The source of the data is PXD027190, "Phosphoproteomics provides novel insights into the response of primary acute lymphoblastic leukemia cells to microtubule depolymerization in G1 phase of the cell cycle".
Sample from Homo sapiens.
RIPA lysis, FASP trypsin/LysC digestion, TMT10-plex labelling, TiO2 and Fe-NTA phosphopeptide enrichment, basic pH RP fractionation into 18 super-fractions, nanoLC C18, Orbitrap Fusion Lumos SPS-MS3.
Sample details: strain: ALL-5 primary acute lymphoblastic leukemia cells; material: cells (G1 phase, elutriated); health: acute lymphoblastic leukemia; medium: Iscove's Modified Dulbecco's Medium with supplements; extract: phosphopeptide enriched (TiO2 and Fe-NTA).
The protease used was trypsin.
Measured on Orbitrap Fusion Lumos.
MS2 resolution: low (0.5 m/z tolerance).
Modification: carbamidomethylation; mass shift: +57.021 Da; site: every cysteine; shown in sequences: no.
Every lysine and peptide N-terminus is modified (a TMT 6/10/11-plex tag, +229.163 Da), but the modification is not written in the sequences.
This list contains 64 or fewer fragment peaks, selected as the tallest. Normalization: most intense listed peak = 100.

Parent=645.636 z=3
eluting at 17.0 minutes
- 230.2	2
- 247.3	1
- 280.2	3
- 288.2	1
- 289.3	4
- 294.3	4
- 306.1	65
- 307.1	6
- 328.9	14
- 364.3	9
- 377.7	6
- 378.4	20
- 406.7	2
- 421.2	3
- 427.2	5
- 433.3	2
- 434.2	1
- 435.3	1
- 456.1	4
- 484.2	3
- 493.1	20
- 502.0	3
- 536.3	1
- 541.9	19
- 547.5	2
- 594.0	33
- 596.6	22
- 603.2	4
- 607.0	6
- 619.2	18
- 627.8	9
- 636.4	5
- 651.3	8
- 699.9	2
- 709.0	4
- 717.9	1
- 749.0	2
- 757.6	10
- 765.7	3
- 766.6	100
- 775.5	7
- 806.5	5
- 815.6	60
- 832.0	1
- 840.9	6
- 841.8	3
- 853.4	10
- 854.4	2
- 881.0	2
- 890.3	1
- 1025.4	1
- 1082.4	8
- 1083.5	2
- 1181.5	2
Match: KS(ph)VGGDSDTEDMR
Probability correct: 0.99
Explained intensity: 73% | Cleavages seen: 10 of 12 | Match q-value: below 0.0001 | Organism: Homo sapiens
Peak labels: [(294.3, "b1++"), (306.1, "y2+"), (328.9, "b2-H3PO4++"), (377.7, "b2++"), (378.4, "b3-H3PO4++"), (421.2, "y3+"), (484.2, "b5++"), (493.1, "b6-H3PO4++"), (541.9, "y10++ or b6++"), (594.0, "b8-H3PO4++"), (651.3, "y5+"), (709.0, "b10-H3PO4++"), (749.0, "b10-H2O++"), (766.6, "b11-H3PO4++"), (806.5, "b11-H2O++"), (815.6, "b11++"), (853.4, "y7+"), (854.4, "y7+ isotope"), (881.0, "b12++"), (1025.4, "y9+"), (1082.4, "y10+"), (1083.5, "y10+ isotope"), (1181.5, "y11+")]